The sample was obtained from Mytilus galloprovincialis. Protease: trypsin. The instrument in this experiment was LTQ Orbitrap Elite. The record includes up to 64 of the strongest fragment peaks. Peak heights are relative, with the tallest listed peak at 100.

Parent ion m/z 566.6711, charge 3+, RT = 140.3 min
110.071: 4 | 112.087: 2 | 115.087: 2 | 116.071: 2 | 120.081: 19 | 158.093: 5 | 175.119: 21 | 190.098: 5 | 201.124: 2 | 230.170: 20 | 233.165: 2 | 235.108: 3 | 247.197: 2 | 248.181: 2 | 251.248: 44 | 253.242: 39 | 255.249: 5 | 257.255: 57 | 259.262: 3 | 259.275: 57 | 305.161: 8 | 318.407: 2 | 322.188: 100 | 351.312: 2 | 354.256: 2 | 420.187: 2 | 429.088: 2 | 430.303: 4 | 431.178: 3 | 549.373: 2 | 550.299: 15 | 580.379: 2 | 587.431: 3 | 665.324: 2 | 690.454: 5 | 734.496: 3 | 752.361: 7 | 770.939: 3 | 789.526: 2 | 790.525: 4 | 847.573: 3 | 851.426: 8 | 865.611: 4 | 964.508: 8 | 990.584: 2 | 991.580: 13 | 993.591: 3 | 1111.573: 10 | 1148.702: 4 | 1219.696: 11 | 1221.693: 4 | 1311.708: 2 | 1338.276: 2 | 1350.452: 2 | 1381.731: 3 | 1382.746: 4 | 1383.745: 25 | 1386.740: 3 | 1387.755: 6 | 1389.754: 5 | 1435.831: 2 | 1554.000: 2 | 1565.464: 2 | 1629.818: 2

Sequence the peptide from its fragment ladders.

With m/z 566.6711 and charge 3+, the precursor has a neutral mass of 1696.991 Da.

Reading from the C-terminal end, the y series starts at water plus a proton (19.018):
y1 175.119: +156.101 = R
y2 322.188: +147.069 = F
y4 550.299: +228.111 = a gap consistent with D + L/I, or E + V, or M + P
y5 665.324: +115.025 = D
y6 752.361: +87.037 = S
y7 851.426: +99.065 = V
y8 964.508: +113.082 = L/I
y9 1111.573: +147.065 = F
The gap from the last y ion to the whole peptide (MH+) is 586.43, which corresponds to K(+229.16) with the terminal +229.16

b ions read from the N-terminal end; the starting point is a proton (1.007):
b1 587.431: +586.424 = K(+229.16) with the terminal +229.16
b2 734.496: +147.065 = F
b3 847.573: +113.077 = L/I
b 1148.702: +301.129 = residues not identified by this step

Together the steps give [TMT6plex]-K[TMT6plex]FLVSD<gap 228.111>FR, with each open stretch written as its mass. Read L as L or I.

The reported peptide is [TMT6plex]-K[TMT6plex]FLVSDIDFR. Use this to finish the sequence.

ID accounts for the 228.111 gap (calc. 228.111).
The whole peptide comes to 1696.992 Da, against 1696.991 measured.

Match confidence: 0.99
Peak identities:
ion	m/z
y1	175.119
y2	322.188
y4	550.299
y5	665.324
y6	752.361
y7	851.426
y8	964.508
y9	1111.573
b1	587.431
b2	734.496
b3	847.573
b6	1148.702
y1-NH3	158.093
y2-NH3	305.161
y3-NH3	420.187
internal SDID	431.178
imm(R-NH3)	112.087
imm(F)	120.081
cleaved tag	230.170